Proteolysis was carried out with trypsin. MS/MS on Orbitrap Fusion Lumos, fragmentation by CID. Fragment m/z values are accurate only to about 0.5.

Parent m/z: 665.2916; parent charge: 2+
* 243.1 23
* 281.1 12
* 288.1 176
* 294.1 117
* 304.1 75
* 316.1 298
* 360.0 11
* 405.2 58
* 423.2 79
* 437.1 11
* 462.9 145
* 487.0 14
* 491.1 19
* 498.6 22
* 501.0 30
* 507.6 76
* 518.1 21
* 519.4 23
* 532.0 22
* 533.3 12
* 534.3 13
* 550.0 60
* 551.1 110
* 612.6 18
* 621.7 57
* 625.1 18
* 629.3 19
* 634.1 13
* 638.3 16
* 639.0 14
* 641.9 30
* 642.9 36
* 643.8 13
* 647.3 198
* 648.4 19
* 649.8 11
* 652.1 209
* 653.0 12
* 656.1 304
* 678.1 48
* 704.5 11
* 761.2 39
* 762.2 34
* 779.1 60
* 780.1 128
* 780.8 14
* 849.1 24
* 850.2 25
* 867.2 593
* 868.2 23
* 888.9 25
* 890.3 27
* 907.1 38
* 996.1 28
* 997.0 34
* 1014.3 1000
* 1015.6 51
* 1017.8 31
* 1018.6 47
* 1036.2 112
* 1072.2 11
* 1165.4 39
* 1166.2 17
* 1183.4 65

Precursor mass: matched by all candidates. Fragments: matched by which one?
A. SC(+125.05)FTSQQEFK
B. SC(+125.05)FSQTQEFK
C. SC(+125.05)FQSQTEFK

B: SC(+125.05)FSQTQEFK.

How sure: very strong
Fragment annotation:
294.1  y2
423.2  y3
551.1  y4
652.1  y5
780.1  y6
867.2  y7
1014.3  y8
507.6  y8++
621.7  y9++
316.1  b2
462.9  b3
550.0  b4
678.1  b5
779.1  b6
907.1  b7
1036.2  b8
1183.4  b9
405.2  y3-H2O
849.1  y7-H2O
850.2  y7-NH3
532.0  b4-H2O
761.2  b6-H2O
1165.4  b9-H2O
288.1  a2
656.1  p-H2O++
653.0  y5 isotope
868.2  y7 isotope